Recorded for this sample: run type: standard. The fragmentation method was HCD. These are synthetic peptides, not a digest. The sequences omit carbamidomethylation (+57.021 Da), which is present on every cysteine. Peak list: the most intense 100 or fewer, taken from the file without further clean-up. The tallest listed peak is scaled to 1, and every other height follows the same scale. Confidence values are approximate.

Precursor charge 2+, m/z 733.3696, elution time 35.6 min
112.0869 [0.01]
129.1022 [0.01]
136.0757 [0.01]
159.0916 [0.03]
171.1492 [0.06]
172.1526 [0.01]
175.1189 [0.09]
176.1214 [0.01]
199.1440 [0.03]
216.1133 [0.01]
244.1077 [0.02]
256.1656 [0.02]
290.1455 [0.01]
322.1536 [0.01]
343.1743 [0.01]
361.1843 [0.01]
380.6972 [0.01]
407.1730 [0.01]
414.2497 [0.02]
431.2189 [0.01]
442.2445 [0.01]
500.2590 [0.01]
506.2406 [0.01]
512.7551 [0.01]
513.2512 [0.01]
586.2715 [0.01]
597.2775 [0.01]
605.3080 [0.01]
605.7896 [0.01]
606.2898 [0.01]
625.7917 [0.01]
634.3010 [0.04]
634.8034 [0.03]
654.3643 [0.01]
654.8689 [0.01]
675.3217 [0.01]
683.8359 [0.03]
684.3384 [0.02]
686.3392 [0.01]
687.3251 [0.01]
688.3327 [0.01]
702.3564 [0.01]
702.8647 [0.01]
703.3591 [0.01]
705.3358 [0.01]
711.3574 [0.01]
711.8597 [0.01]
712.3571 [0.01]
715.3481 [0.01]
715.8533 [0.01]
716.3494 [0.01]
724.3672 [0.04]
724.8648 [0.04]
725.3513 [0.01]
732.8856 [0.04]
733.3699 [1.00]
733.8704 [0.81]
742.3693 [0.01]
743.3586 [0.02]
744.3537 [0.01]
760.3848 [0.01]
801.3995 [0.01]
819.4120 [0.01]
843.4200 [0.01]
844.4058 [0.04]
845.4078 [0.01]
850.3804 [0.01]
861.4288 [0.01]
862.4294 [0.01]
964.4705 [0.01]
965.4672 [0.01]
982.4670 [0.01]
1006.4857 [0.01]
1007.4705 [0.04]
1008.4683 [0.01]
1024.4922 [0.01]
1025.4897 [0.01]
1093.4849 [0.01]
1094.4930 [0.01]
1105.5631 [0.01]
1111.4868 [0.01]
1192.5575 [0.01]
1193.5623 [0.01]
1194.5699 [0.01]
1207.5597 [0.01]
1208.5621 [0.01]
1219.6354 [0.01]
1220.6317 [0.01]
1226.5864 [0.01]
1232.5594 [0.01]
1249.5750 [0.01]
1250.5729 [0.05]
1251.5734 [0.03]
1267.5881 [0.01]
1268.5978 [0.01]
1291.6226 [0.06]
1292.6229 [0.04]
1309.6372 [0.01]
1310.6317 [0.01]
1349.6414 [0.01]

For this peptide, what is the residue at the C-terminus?
Arginine, symbol R.

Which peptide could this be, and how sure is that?
1. VVGWYTGWRADR (high, 99%)

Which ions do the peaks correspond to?
parent^2: 733.3699
parent^2+i: 733.8704
y1: 175.1189
b11: 1291.6226
a2: 171.1492
y10-NH3: 1250.5729
y10^2: 634.3010
y8-NH3: 1007.4705
b11+i: 1292.6229
y7-NH3: 844.4058
parent-H2O^2: 724.3672
parent-H2O^2+i: 724.8648
imm. W: 159.0916
y10^2+i: 634.8034
y11^2: 683.8359
b2: 199.1440
y10-NH3+i: 1251.5734
y11^2+i: 684.3384
y6-NH3: 743.3586
b3: 256.1656
int(GW): 244.1077
a4: 414.2497
y8-NH3+i: 1008.4683
int(GW-CO): 216.1133
y3: 361.1843
y7-NH3+i: 845.4078
y9^2: 605.7896
y3-H2O: 343.1743
y8-H2O: 1006.4857
y8^2: 512.7551
b4: 442.2445
y10: 1267.5881
y8: 1024.4922
y9^2+i: 606.2898
imm. R-NH3: 112.0869
y10-H2O: 1249.5750
y6-H2O: 742.3693
y7: 861.4288
y7^2: 431.2189
y6^2: 380.6972
b9: 1105.5631
imm. Y: 136.0757
y10+i: 1268.5978
y5-NH3: 686.3392
int(GWY): 407.1730
y8+i: 1025.4897
y11-NH3: 1349.6414
y7-H2O: 843.4200
y6: 760.3848
int(VGWY): 506.2406
y4-NH3: 500.2590
y2: 290.1455
b5: 605.3080
y7+i: 862.4294
a2+i: 172.1526
y9-H2O: 1192.5575
y11-NH3^2: 675.3217
y10-NH3^2: 625.7917
y9-NH3^2: 597.2775
y1+i: 176.1214